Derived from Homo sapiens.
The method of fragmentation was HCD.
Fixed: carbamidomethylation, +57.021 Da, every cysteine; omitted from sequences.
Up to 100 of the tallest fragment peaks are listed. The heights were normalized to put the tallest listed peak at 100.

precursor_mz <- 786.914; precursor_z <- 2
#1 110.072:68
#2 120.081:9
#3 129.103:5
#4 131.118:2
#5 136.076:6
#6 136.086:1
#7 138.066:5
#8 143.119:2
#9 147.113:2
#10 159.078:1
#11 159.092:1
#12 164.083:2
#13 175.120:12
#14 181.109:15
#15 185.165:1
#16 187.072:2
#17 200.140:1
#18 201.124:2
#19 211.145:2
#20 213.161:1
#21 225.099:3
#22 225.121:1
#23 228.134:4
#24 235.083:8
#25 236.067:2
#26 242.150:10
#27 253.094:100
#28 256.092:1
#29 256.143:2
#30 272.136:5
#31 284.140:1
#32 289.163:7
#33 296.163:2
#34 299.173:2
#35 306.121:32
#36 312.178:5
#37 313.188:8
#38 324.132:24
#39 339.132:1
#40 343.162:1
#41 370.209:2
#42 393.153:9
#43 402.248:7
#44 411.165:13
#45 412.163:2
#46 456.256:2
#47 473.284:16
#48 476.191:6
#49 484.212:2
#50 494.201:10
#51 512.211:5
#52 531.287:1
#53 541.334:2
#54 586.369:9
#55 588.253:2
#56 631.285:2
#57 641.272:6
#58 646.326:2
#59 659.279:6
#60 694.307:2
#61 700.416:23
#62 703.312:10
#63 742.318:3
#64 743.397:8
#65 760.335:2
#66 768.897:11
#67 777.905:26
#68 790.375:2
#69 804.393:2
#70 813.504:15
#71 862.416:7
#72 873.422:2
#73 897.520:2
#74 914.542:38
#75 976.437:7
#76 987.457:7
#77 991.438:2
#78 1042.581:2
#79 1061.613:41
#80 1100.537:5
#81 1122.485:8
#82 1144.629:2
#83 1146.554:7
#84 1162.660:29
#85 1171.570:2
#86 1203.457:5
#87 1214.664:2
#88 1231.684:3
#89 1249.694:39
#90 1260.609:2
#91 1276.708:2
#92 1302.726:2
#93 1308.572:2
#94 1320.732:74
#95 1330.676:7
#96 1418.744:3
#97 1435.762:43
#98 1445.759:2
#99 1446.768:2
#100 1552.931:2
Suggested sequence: HDASTFTINIALNR
Chance of being right: 0.99
PTMs: none
Theoretical neutral mass: 1571.8056 Da
Explained intensity: 79%
Annotation:
| m/z | ion |
|---|---|
| 253.094 | b2 |
| 1320.732 | y12 |
| 110.072 | H immonium |
| 1435.762 | y13 |
| 1061.613 | y9 |
| 1249.694 | y11 |
| 914.542 | y8 |
| 306.121 | b3-H2O |
| 1162.660 | y10 |
| 777.905 | p-H2O²⁺ |
| 324.132 | b3 |
| 700.416 | y6 |
| 473.284 | y4 |
| 813.504 | y7 |
| 411.165 | b4 |
| 175.120 | y1 |
| 494.201 | b5-H2O |
| 393.153 | b4-H2O |
| 120.081 | F immonium |
| 586.369 | y5 |
| 235.083 | b2-H2O |
| 289.163 | y2 |
| 987.457 | b9 |
| 402.248 | y3 |
| 659.279 | b6 |
| 641.272 | b6-H2O |
| 512.211 | b5 |
| 1100.537 | b10 |
| 272.136 | y2-NH3 |
| 228.134 | int. IN |
| 742.318 | b7-H2O |
| 1231.684 | y11-H2O |
| 1418.744 | y13-NH3 |
| 225.099 | a2 |
| 1302.726 | y12-H2O |
| 456.256 | y4-NH3 |
| 897.520 | y8-NH3 |
| 760.335 | b7 |
| 1171.570 | b11 |
| 631.285 | a6 |
| 299.173 | int. NIA |
| 187.072 | int. DA |
| 200.140 | int. IN-CO |
| 159.078 | int. AS |